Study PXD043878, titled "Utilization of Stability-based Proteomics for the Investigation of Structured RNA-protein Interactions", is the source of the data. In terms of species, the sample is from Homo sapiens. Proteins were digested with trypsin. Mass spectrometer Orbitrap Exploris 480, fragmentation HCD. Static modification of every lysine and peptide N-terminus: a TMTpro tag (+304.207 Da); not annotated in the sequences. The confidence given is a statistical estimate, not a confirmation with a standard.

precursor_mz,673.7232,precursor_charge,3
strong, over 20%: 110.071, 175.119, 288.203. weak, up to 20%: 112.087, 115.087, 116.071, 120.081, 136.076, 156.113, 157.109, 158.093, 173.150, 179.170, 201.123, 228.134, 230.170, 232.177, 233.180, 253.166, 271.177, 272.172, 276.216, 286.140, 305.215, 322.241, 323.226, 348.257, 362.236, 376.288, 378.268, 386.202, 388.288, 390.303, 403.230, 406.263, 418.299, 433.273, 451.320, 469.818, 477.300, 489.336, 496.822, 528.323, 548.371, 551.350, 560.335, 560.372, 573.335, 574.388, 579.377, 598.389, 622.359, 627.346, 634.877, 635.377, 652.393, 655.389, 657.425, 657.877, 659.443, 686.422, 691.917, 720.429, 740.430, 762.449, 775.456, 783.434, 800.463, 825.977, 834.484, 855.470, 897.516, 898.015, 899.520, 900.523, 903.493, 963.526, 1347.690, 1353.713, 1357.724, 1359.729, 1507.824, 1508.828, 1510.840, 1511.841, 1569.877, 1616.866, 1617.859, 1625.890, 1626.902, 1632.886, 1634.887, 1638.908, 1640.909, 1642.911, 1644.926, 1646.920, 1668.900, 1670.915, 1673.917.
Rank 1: TAM(+15.99)KYNLGLDLR, secure
Theoretical neutral mass: 2018.1480 Da | Precursor error: -0.1 ppm | Observed mass: 2018.148 Da
Assigned peaks: imm. R-NH3 = 112.087; imm. Y = 136.076; y1-H2O = 157.109; y1-NH3 = 158.093; y1 = 175.119; y2-NH3 = 271.177; internal GLD = 286.140; y2 = 288.203; cleaved tag = 305.215; a1 = 378.268; y3-NH3 = 386.202; y3 = 403.230; b1 = 406.263; b2 = 477.300; b3-CH4SO = 560.335; y5 = 573.335; precursor-CH4SO^3 = 652.393; y6 = 686.422; y7-NH3 = 783.434; y7 = 800.463; y8 = 963.526